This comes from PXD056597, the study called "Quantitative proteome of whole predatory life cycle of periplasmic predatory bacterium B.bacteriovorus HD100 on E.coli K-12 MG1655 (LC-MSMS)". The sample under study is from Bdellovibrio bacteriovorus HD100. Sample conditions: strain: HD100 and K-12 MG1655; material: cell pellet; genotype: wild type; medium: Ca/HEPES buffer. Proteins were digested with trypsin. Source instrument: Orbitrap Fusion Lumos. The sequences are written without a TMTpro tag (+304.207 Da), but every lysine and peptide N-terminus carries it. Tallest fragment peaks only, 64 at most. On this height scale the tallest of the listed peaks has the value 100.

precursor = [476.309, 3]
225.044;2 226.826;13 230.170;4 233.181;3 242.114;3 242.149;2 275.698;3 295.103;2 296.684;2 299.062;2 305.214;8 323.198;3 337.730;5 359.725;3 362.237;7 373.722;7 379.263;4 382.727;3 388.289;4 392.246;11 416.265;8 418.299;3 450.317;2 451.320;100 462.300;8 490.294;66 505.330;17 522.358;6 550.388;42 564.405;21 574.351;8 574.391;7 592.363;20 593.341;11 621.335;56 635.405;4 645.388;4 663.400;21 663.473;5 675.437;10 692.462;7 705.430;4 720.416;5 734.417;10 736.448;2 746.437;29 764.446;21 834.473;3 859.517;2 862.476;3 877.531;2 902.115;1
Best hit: SISATLVK
Assignment confidence: 0.99
Modified residues: only the fixed ones | Molecular formula: C52[13C]14H117N11[15N]4O18 | Share of listed intensity explained: 50% | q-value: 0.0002
Peak assignments: 451.320 [y1] | 550.388 [y2] | 746.437 [b5-H2O] | 764.446 [b5] | 663.400 [b4] | 592.363 [b3] | 505.330 [b2] | 392.246 [b1] | 574.351 [b3-H2O] | 305.214 [tag ion] | 663.473 [y3] | 645.388 [b4-H2O] | 635.405 [a4] | 275.698 [y2^2] | 877.531 [b6] | 859.517 [b6-H2O] | 736.448 [a5]
Likely also present: GQMIQLK (3+, m/z 475.96): 490.294 [b2] | 564.405 [y2] | 621.335 [b3] | 692.462 [y3] | 734.417 [b4] | 862.476 [b5]